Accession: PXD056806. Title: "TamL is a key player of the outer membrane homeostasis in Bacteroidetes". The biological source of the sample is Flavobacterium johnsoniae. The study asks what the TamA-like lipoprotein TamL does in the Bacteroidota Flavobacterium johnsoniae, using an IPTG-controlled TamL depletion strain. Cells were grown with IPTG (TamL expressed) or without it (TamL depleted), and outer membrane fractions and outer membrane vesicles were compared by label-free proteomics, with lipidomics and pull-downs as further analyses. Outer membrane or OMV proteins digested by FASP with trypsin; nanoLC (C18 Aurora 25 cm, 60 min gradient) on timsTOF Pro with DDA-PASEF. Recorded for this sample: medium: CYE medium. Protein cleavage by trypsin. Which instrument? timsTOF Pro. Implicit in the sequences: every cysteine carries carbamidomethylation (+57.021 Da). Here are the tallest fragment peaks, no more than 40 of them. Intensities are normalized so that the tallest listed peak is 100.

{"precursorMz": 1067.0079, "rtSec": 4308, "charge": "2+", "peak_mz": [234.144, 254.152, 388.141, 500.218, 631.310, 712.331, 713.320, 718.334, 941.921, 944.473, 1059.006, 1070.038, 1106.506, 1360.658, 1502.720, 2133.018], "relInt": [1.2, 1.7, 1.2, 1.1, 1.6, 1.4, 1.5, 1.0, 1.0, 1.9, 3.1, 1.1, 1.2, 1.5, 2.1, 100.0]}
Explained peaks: 234.144: y2, 500.218: b5-H2O, 631.310: b6, 712.331: y6, 718.334: b7, 941.921: b17-NH3++, 1502.720: y13, 2133.018: p
Ranking:
* MDLSAISAFEEVKNSNYSK [toss-up]
Precursor neutral mass: 2132.001 Da